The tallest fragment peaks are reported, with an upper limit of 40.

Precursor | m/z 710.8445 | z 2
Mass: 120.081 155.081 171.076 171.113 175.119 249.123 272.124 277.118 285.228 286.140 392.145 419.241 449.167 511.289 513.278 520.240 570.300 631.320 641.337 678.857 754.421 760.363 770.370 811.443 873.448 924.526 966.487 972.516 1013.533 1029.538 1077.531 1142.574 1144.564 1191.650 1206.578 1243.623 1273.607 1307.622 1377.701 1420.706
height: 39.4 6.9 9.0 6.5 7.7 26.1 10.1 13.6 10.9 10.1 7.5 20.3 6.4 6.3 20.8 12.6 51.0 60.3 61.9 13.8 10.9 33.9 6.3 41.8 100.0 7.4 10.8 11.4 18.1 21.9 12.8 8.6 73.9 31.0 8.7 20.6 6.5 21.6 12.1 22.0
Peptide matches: {"FEDGVLEPDFPR": "near certain"}
Chemical formula: C65H93N15O21
Theoretical neutral mass: 1419.6670 Da
Share of listed intensity explained: 50%
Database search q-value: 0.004
Source protein: Vitronectin (VTN, A0A8C6DAH5)
Position in protein: 226-237
Annotated peaks: 175.119 -> y1 | 419.241 -> y3 | 631.320 -> y5 | 760.363 -> y6 | 873.448 -> y7 | 972.516 -> y8 | 1029.538 -> y9 | 1144.564 -> y10 | 1273.607 -> y11 | 277.118 -> b2 | 392.145 -> b3 | 449.167 -> b4 | 249.123 -> a2 | 272.124 -> int(DGV) | 120.081 -> imm. F

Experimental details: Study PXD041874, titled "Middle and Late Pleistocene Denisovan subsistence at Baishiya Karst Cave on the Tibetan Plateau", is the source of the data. Sample conditions: material: bone; setting: modern reference specimen. The protein sample was treated with trypsin for digestion. Data were collected on Orbitrap Exploris 480.